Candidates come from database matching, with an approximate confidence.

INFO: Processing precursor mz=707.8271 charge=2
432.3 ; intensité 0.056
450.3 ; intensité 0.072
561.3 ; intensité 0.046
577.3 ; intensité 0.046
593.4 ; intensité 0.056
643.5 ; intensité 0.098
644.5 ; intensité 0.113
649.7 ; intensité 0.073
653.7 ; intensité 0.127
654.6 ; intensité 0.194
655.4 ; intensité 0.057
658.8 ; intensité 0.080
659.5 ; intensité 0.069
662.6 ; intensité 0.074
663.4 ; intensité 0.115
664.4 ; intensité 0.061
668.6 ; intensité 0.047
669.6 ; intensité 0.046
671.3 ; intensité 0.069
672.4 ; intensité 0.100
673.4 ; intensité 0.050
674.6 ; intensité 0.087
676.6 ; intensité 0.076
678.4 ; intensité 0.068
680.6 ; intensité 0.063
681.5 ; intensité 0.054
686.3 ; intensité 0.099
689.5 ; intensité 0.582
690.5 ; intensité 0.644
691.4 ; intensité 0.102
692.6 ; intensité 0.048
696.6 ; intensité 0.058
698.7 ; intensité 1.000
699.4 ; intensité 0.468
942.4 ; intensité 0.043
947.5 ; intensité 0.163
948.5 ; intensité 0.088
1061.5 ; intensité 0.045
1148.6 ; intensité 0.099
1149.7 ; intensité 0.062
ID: EHSNPTATSDDLK
Match confidence: 0.99
Monoisotopic mass: 1413.6372 Da | Matched intensity: 32% | Bonds covered: 6 of 12 | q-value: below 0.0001 | Observed mass: 1413.640 Da
Marked peaks: precursor-H2O++ (698.7); y9+ (947.5); y11+ (1148.6); y12++ (643.5); y9+ 13C (948.5); b4-H2O+ (450.3); y6+ (678.4); y11+ 13C (1149.7); y5+ (577.3); y10+ (1061.5)

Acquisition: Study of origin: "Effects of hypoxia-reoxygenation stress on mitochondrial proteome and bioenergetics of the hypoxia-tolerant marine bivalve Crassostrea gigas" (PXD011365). Derived from Magallana gigas. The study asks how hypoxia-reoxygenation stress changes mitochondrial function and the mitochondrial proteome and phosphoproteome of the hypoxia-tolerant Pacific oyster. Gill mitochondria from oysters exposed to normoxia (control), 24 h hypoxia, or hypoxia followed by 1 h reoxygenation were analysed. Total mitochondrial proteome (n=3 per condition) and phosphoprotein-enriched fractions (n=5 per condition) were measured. Experimental condition: material: gill mitochondria; extract: phosphoprotein-enriched mitochondrial proteins. Proteins were subjected to digestion with trypsin. Expect fragment mass errors of up to 0.5 m/z.